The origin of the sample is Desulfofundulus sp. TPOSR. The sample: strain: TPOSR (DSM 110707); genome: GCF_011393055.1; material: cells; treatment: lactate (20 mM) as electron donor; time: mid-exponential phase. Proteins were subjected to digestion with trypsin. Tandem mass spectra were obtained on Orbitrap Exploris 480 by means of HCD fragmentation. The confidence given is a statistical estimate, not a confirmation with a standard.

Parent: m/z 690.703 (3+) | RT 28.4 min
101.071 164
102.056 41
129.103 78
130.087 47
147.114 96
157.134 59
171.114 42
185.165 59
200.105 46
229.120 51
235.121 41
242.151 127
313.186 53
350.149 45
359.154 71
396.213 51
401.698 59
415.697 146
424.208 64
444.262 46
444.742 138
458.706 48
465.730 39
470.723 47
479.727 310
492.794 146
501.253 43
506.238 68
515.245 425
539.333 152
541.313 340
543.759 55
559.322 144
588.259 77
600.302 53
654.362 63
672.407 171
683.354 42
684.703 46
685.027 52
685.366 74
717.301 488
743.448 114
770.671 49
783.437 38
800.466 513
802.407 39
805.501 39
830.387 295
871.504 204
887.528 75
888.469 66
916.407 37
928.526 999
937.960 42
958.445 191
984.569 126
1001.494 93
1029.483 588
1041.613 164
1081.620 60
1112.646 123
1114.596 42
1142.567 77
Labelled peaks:
mz,ion
147.114,y(1)
559.322,y(5)
672.407,y(6)
743.448,y(7)
800.466,y(8)
871.504,y(9)
928.526,y(10)
1041.613,y(11)
1112.646,y(12)
588.259,b(5)
717.301,b(6)
359.154,b(6)^2+
830.387,b(7)
415.697,b(7)^2+
958.445,b(8)
479.727,b(8)^2+
1029.483,b(9)
515.245,b(9)^2+
1142.567,b(10)
600.302,b(11)^2+
129.103,y(1)-H2O
130.087,y(1)-NH3
783.437,y(8)-NH3
350.149,b(6)-H2O^2+
470.723,b(8)-H2O^2+
506.238,b(9)-H2O^2+
102.056,a(1)
1001.494,a(9)
684.703,precursor-H2O^3+
685.027,precursor-NH3^3+
171.114,int IG
200.105,int QA
242.151,int IQ
313.186,int IQA
101.071,immonium Q
685.366,precursor-NH3^3+ isotope
Ranked matches:
  ERGC[+71.0371]AEIQAIGAGALNQAVK [99%]
Chemical formula: C86H148N28O29S | Calculated mass: 2069.0688 Da | Intensity explained: 75% | Backbone bonds with an ion: 12 of 19 | Order not fixed by the main ion series: E1-A5, N16-V19